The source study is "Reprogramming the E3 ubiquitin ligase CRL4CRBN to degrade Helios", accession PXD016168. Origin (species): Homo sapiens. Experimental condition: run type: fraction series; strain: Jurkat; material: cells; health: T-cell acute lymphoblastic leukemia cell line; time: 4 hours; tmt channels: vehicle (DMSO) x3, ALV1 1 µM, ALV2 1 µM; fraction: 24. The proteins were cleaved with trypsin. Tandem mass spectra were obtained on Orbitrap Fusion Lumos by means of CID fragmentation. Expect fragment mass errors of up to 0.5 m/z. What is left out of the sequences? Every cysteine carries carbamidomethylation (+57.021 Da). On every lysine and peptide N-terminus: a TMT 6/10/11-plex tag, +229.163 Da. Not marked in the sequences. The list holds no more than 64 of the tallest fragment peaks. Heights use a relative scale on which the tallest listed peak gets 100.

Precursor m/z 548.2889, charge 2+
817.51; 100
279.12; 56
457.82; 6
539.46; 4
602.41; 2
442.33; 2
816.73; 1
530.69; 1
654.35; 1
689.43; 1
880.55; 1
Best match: IVCSQPY, 98%
Elemental formula: C46[13C]4H79N10[15N]O14S
Calculated monoisotopic mass: 1094.5633 Da
Intensity explained: 97%
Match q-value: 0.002
Organism: Homo sapiens
Measured neutral mass: 1094.563 Da
Termini: one end was not made by the enzyme
Peak identities: 279.12 y_2, 442.33 b_2, 457.82 b_6^2, 539.46 p-18^2, 602.41 b_3, 689.43 b_4, 817.51 b_5